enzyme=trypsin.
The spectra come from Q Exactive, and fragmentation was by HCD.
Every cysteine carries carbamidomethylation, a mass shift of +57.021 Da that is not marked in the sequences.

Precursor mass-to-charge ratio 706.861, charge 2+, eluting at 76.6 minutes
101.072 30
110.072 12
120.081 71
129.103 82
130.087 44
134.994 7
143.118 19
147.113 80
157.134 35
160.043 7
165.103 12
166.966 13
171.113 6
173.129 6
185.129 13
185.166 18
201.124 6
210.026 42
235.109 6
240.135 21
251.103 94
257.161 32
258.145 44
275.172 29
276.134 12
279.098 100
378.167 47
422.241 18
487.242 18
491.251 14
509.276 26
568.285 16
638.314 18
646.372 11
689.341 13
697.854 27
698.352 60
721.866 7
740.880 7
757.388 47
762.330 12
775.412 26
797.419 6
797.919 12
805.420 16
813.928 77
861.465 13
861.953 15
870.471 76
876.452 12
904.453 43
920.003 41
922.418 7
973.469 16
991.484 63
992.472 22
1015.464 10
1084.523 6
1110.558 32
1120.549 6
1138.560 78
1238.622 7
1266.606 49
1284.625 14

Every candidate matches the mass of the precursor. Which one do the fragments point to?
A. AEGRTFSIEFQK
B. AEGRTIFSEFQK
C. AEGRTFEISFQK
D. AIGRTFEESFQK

Candidate D. Per candidate, the matched b and y ions number 6 for A, 8 for B, 8 for C and 13 for D.

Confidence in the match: 99%
Assignments: 147.113 = y1+; 275.172 = y2+; 422.241 = y3+; 509.276 = y4+; 638.314 = y5+; 1015.464 = y8+; 185.129 = b2+; 646.372 = b6+; 775.412 = b7+; 904.453 = b8+; 991.484 = b9+; 1138.560 = b10+; 1266.606 = b11+; 129.103 = y1-H2O+; 130.087 = y1-NH3+; 257.161 = y2-H2O+; 258.145 = y2-NH3+; 973.469 = b9-H2O+; 487.242 = b9-H2O++; 1120.549 = b10-H2O+; 157.134 = a2+; 876.452 = a8+; 1110.558 = a10+; 1238.622 = a11+; 697.854 = parent-H2O++; 698.352 = parent-NH3++; 143.118 = int. IG-CO; 171.113 = int. IG; 235.109 = int. SF; 276.134 = int. FQ; 378.167 = int. TFE; 101.072 = Q immonium; 120.081 = F immonium